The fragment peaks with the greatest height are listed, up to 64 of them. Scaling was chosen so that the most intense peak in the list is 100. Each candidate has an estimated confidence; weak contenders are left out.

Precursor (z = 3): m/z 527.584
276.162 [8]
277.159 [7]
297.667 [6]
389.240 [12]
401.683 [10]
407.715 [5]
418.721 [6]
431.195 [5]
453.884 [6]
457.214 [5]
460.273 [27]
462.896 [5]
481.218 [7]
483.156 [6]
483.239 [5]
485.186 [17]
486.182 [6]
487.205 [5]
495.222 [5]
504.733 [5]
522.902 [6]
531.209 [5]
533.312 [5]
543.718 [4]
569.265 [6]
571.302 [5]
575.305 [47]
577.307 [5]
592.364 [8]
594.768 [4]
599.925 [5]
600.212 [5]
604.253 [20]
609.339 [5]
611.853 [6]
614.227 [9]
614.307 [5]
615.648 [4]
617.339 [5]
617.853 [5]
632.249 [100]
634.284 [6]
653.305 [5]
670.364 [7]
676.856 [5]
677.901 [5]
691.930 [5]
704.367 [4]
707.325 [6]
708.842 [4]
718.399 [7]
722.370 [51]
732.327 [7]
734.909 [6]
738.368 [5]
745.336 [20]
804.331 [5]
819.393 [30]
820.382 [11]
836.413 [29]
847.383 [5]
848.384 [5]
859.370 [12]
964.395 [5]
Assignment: MHTDFLNFDAIEK (firm, 99%)
Modifications: none | Molecular formula: C71H105N17O22S | Calculated mass: 1579.7341 Da | Share of listed intensity explained: 56% | Cleavages seen: 8 of 12 | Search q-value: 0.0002 | Observed mass: 1579.730 Da | Order not shown by the fragments: M1-D4, E12-K13
Identified fragments:
389.240: y3
460.273: y4
485.186: b4
575.305: y5
604.253: a5
632.249: b5
653.305: b11(2+)
704.367: y6-H2O
722.370: y6
745.336: b6
819.393: y7-NH3
836.413: y7
859.370: b7

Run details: Sampled organism(s): Phocaeicola dorei CL02T00C15. Biofilms in SAB+ medium under anaerobic conditions; tryptic digestion; label-free nanoLC (C18 PepSep) coupled to timsTOF Pro in DDA-PASEF mode. The sample: strain: CL02T00C15; medium: SAB+ broth. Digest: trypsin. Note that the instrument was timsTOF Pro.